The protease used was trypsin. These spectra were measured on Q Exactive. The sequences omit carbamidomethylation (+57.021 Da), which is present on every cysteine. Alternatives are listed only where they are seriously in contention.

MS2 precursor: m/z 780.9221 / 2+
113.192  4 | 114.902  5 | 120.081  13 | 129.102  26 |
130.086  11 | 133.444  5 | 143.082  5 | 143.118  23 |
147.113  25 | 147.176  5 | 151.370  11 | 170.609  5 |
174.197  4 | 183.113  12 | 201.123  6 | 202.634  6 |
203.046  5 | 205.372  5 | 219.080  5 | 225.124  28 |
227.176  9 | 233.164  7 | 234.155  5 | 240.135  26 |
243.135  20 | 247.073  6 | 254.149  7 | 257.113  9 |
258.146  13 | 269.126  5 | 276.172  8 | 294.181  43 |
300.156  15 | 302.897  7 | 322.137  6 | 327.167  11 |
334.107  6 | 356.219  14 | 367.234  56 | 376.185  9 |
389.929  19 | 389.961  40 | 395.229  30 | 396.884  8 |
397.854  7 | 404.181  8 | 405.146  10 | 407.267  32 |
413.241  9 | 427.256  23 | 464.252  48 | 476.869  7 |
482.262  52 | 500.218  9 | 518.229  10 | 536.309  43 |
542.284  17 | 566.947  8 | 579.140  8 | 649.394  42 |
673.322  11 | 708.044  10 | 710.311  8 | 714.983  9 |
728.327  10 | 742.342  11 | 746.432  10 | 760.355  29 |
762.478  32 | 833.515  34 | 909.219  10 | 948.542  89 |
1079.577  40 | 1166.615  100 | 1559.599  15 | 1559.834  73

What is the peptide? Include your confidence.
[Gln->pyro-Glu]-QLGLSMDALLEIFK
Reliability: very strong

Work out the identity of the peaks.
m/z 1166.615: y10+
m/z 948.542: y8+
m/z 367.234: a4+
m/z 482.262: b5+
m/z 464.252: b5-H2O+
m/z 536.309: y4+
m/z 294.181: y2+
m/z 649.394: y5+
m/z 1079.577: y9+
m/z 833.515: y7+
m/z 407.267: y3+
m/z 762.478: y6+
m/z 395.229: b4+
m/z 225.124: b2+
m/z 240.135: int(GLS-H2O)
m/z 129.102: y1-H2O+
m/z 147.113: y1+
m/z 427.256: int(ALLE)
m/z 243.135: int(LE)
m/z 300.156: int(DAL)
m/z 356.219: int(LLE)
m/z 120.081: imm(F)
m/z 258.146: int(GLS)
m/z 183.113: int(LS-H2O)
m/z 130.086: y1-NH3+
m/z 405.146: int(SMDA)
m/z 728.327: b7+
m/z 413.241: int(DALL)
m/z 227.176: int(LL)
m/z 276.172: y2-H2O+
m/z 254.149: a3+
m/z 201.123: int(LS)
m/z 247.073: int(MD)
m/z 334.107: int(SMD)
m/z 219.080: int(SM)

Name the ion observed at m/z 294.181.
The ion at m/z 294.181 is y2+, corresponding to the last 2 residues (FK), charge 1+.

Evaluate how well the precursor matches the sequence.
Taking 780.9207 as the calculated m/z, the error equals +1.7 ppm.

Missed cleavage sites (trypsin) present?
Missed sites: 0.